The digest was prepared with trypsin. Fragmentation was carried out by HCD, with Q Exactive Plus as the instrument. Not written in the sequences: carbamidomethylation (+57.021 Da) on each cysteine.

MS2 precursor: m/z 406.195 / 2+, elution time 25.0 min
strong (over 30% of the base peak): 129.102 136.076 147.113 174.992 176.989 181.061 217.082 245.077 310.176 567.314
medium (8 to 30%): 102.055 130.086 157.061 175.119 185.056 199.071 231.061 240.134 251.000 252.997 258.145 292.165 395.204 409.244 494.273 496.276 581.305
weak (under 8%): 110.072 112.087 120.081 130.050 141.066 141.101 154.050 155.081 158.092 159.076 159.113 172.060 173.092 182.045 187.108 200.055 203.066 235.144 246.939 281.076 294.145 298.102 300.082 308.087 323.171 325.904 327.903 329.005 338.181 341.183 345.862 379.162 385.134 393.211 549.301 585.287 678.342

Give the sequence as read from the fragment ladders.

Taking the precursor at m/z 406.195 with its charge of 2+, we get a neutral mass of 810.375 Da.

Series: y; read from: C-terminus; start: water plus a proton (19.018):
y1 147.113: +128.095 = K
y2 310.176: +163.063 = Y
y3 409.244: +99.068 = V
y4 496.276: +87.032 = S
y5 567.314: +71.038 = A
Gap from the last y ion to MH+: 244.07 = a gap that may be D + E, or M(+15.99) + P (this step gives no order)

These steps get as far as <gap 244.07>ASVYK, leaving the gaps open.

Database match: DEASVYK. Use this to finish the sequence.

Gap 244.07 -> DE (244.070)
Its calculated mass is 810.376 Da, and the precursor gives 810.375.

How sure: confident, 99%
What each peak is: 217.082 a2+, 310.176 y2+, 567.314 y5+, 245.077 b2+, 147.113 y1+, 129.102 y1-H2O+, 136.076 immonium Y, 240.134 int. ASV-H2O, 496.276 y4+, 130.086 y1-NH3+, 102.055 immonium E, 258.145 int. ASV, 292.165 y2-H2O+, 409.244 y3+, 549.301 y5-H2O+, 678.342 y6-H2O+, 385.134 b4-H2O+, 298.102 b3-H2O+